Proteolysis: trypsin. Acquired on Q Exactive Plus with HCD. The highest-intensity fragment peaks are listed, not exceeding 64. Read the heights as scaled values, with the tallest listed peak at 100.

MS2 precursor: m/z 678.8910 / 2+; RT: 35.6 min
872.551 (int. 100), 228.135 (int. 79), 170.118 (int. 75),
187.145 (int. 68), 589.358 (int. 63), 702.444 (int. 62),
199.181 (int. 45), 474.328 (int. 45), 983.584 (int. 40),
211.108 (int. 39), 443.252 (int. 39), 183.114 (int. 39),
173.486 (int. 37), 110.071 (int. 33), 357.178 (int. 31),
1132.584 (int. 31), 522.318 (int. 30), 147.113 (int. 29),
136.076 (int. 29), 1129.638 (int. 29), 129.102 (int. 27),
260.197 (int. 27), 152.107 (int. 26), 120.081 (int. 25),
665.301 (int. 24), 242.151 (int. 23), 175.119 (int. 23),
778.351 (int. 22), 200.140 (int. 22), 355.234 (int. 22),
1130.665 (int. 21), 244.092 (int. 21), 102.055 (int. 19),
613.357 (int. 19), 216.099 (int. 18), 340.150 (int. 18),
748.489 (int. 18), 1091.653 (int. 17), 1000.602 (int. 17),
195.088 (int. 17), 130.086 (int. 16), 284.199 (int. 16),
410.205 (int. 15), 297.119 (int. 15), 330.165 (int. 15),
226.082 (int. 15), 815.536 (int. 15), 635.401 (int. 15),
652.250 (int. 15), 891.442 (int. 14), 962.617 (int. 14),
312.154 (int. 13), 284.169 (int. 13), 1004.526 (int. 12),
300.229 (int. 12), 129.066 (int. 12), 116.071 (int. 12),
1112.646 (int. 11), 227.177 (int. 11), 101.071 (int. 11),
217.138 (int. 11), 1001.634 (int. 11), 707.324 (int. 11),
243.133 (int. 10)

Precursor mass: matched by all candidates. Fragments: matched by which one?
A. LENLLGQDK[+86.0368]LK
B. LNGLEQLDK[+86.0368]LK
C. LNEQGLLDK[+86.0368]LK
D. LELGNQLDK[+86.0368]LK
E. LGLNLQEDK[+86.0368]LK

C
Matched b and y ions stand at 7 for A, 7 for B, 11 for C, 6 for D and 5 for E.

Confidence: 90%
Peak assignments: 101.07 (imm Q); 102.06 (imm E); 129.10 (y1-H2O); 130.09 (y1-NH3); 147.11 (y1); 200.14 (a2); 211.11 (b2-NH3); 228.14 (b2); 260.20 (y2); 284.20 (internal-GLL); 340.15 (b3-NH3); 357.18 (b3); 443.25 (internal-LDK[+86.0368]); 474.33 (y3); 589.36 (y4); 702.44 (y5); 815.54 (y6); 872.55 (y7); 983.58 (y8-NH3); 1000.60 (y8); 1129.64 (y9)